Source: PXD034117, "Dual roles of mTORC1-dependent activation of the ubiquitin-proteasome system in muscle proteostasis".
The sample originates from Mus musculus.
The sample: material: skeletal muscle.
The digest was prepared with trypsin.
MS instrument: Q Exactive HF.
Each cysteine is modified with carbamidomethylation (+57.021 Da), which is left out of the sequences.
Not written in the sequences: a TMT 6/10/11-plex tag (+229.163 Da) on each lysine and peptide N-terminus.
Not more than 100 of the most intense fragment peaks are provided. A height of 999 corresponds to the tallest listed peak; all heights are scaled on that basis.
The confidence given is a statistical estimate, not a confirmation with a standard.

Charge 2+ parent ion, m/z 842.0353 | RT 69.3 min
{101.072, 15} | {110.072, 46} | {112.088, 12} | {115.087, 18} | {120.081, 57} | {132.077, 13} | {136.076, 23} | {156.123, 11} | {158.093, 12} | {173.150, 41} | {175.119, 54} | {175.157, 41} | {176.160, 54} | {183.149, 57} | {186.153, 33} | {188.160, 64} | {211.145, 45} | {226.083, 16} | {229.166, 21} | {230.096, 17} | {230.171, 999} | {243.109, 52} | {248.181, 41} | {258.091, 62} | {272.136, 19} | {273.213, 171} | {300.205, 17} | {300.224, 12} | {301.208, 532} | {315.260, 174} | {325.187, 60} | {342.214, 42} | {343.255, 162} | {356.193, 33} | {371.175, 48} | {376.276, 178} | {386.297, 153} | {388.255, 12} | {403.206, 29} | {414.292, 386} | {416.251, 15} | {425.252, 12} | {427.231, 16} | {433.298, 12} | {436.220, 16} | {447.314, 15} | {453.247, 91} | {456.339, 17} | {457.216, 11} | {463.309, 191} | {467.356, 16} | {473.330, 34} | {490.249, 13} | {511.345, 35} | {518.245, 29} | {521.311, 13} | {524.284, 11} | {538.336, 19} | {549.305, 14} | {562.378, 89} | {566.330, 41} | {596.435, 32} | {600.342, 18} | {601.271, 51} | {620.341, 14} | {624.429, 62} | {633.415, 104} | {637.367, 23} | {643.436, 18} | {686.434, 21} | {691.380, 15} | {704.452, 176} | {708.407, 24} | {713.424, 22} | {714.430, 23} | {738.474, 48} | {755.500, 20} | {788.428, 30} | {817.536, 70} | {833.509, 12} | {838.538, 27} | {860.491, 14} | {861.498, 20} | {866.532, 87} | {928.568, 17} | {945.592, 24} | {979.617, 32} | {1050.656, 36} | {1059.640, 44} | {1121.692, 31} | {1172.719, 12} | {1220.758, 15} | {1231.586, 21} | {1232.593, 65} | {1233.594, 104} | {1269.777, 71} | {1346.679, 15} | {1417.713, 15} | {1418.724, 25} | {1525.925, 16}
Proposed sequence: ALPINQIAAVSK, 0.99
Molecular formula: C71[13C]8H137N17[15N]2O20
Error: +3.8 ppm
Backbone bonds with an ion: 11 of 11
Protein's organism: Mus musculus
Measured neutral mass: 1682.056 Da
Residues the ladder does not order: none
Assignments:
376.276,y1
463.309,y2
562.378,y3
633.415,y4
704.452,y5
817.536,y6
945.592,y7
1059.640,y8
1172.719,y9
1269.777,y10
301.208,b1
414.292,b2
511.345,b3
624.429,b4
738.474,b5
866.532,b6
979.617,b7
1050.656,b8
1121.692,b9
1220.758,b10
928.568,y7-NH3
273.213,a1
386.297,a2
596.435,a4
838.538,a6
183.149,int. LP-CO
211.145,int. LP
243.109,int. NQ
325.187,int. PIN
356.193,int. INQ
427.231,int. NQIA
453.247,int. PINQ
566.330,int. PINQI
637.367,int. PINQIA
101.072,Imm-Q
230.171,cleaved tag